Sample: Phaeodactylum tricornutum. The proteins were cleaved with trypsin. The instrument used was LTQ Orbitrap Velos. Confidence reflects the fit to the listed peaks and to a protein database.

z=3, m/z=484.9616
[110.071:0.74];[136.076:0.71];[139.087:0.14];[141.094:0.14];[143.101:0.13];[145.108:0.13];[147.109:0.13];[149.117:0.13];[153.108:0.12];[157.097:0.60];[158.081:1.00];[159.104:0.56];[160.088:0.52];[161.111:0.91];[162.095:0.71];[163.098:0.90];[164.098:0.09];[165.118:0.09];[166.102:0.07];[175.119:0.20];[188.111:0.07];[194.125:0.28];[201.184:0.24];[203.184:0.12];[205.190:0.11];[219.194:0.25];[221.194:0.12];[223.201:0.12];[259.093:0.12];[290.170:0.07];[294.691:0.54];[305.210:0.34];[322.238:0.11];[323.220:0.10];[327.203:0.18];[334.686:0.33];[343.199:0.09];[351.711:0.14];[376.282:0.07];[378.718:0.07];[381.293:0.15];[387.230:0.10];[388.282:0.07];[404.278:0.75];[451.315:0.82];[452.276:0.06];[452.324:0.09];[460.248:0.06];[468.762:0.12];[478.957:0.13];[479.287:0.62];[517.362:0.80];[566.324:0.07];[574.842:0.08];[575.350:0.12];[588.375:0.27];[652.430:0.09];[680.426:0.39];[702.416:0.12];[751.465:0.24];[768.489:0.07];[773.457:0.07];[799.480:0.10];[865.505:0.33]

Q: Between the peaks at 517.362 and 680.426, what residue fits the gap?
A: Between the peaks lies a gap of 163.064, matching tyrosine (Y), for which the residue mass is 163.063.

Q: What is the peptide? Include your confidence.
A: (itraq8)-VLYANHK(itraq8)
Match confidence: firm, 99%

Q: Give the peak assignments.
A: 451.315 y1, 517.362 b2, 404.278 b1, 110.071 imm(H), 136.076 imm(Y), 479.287 prec-NH3³⁺, 294.691 y2²⁺, 680.426 b3, 305.210 cleaved tag, 865.505 b5, 588.375 y2, 751.465 b4, 351.711 y3²⁺, 478.957 prec-H2O³⁺, 468.762 y5²⁺, 702.416 y3, 387.230 y4²⁺, 652.430 a3, 343.199 y3-NH3²⁺, 378.718 y4-NH3²⁺, 773.457 y4, 376.282 a1, 460.248 y5-NH3²⁺

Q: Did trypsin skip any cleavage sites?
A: No missed cleavages.

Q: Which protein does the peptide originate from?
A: Peptidase C14 caspase domain-containing protein (PTTT1_LOCUS21408, A0A8J9T2N6), residues 57 to 63.

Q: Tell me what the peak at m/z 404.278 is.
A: The signal at m/z 404.278 corresponds to b1, namely the first residue (V), charge 1+.

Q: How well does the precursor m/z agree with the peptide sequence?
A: Against the calculated m/z of 484.9643, the error is -5.5 ppm.